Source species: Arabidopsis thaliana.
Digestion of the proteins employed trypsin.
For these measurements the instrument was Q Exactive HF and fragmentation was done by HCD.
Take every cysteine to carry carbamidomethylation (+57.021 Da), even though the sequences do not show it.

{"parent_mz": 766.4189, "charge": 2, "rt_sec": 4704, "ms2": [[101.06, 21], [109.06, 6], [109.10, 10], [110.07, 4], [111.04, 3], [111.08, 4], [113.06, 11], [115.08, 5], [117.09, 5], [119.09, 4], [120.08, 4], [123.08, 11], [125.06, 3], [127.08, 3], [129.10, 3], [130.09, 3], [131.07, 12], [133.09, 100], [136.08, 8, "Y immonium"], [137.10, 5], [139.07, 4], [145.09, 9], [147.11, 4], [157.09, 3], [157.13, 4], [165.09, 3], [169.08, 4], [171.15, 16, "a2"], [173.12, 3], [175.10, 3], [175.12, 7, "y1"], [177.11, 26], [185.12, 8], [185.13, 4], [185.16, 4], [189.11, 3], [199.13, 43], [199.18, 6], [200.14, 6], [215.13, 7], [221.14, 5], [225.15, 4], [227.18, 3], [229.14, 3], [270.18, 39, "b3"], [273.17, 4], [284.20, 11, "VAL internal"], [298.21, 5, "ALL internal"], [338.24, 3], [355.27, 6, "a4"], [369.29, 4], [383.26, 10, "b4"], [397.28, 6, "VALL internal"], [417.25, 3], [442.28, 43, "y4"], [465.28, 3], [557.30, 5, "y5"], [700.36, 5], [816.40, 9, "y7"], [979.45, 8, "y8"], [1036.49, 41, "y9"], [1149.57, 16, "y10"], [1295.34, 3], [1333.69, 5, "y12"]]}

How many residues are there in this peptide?
The peptide has 14 residues.

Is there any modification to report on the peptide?
The answer is no.

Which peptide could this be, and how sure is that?
VVALLGYCVDGPLR
How sure: 0.99

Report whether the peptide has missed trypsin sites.
Missed cleavages: none.

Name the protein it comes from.
Receptor-like cytoplasmic kinase 1 (CARK1, Q9LUT0), residues 124 to 137; the same sequence is also encoded elsewhere (other genes: 1).